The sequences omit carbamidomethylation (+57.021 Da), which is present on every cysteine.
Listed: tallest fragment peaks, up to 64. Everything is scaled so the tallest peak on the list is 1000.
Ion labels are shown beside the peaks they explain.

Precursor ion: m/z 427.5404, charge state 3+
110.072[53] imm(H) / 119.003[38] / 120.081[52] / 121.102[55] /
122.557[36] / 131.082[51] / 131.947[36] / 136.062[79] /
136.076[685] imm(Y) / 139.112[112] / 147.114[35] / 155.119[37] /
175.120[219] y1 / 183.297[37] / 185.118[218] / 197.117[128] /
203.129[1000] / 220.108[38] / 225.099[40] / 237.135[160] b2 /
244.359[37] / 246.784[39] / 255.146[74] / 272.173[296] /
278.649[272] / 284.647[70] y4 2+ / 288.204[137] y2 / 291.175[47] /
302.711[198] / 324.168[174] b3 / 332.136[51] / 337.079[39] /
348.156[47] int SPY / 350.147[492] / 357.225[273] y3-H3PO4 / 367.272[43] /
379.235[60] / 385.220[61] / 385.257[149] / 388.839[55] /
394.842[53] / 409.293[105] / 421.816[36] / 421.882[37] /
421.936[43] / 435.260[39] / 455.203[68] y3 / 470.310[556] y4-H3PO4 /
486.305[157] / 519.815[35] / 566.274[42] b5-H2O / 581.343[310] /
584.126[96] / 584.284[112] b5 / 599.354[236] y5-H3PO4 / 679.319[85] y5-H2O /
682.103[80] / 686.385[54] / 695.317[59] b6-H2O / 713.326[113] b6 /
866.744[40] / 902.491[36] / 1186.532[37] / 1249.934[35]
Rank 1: VHSPYEIS(ph)IR
Probability: 99%
Modifications: phosphorylation on S8
Monoisotopic mass: 1279.5962 Da
Cleavages seen: 7 of 9
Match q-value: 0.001
Protein: Synaptosomal-associated protein 47 (SNAP47, Q5SQN1)
Location: 305-314
Protein's organism: Homo sapiens
Neutral mass: 1279.599 Da
Order not fixed by the main ion series: V1-H2, P4-Y5

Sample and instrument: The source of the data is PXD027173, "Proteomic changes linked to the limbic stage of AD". Sample organism: Homo sapiens. Sample details: material: brain tissue, perirhinal cortex; clinical group: Alzheimer's disease (Braak stage III-IV); extract: Fe(III)-IMAC phosphopeptide enrichment. The proteins underwent trypsin digestion. MS2 spectra: HCD, acquired on Q Exactive HF.